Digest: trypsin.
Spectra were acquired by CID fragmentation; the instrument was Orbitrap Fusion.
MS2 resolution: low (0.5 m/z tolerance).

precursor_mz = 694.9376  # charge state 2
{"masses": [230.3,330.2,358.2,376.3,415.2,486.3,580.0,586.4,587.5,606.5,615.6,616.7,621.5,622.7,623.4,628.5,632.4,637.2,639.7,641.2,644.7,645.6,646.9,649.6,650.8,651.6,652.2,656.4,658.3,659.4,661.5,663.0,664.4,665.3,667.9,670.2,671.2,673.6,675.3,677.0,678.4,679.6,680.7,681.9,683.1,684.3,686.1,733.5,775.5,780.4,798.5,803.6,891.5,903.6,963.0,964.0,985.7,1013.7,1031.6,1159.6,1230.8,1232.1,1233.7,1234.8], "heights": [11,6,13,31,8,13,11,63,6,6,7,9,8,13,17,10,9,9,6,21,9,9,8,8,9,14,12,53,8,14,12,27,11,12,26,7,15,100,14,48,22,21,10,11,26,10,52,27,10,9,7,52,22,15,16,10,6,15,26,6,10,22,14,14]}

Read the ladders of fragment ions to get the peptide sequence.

Precursor neutral mass is 1387.861 Da (m/z 694.9376, charge state 2+).

y series read C-terminus first; origin at water plus a proton (19.018):
y1 376.3: +357.3 = K(+229.16)
y3 586.4: +210.1 = perhaps L/I + P (order unknown)
y4 733.5: +147.1 = F
y 903.6: +170.1 = perhaps A + V, or G + L/I (order unknown)
y 1031.6: +128.0 = perhaps Q, or A + G (order unknown)
Last y -> MH+ (whole peptide): 357.3 = Q with the terminal +229.16

From the N-terminus, the b series, with one proton (1.007) as its origin:
b1 358.2: +357.2 = Q with the terminal +229.16
b2 415.2: +57.0 = G
b3 486.3: +71.1 = A
b 656.4: +170.1 = perhaps A + V, or G + L/I (order unknown)
b 803.6: +147.2 = F
b 1013.7: +210.1 = perhaps L/I + P (order unknown)
What is left from the last b ion to MH+ less water: 357.2 = K(+229.16)

The steps fix [+229.1629]-QGA{170.1}F{210.1}K[+229.1629], where a mass stands for residues that they leave open.

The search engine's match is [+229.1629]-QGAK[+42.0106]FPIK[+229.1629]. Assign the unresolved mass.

170.1 = K[+42.0106] (calculated 170.106)
210.1 = PI (calculated 210.137)
Its calculated mass is 1387.859 Da, and the precursor gives 1387.861.

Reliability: 0.99
Ions assigned:
330.2 → a(1)
358.2 → b(1)
376.3 → y(1)
415.2 → b(2)
486.3 → b(3)
586.4 → y(3)
587.5 → y(3) isotope
628.5 → a(4)
656.4 → b(4)
686.1 → precursor-18(2+)
733.5 → y(4)
803.6 → b(5)
903.6 → y(5)
985.7 → a(7)
1013.7 → b(7)
1031.6 → y(7)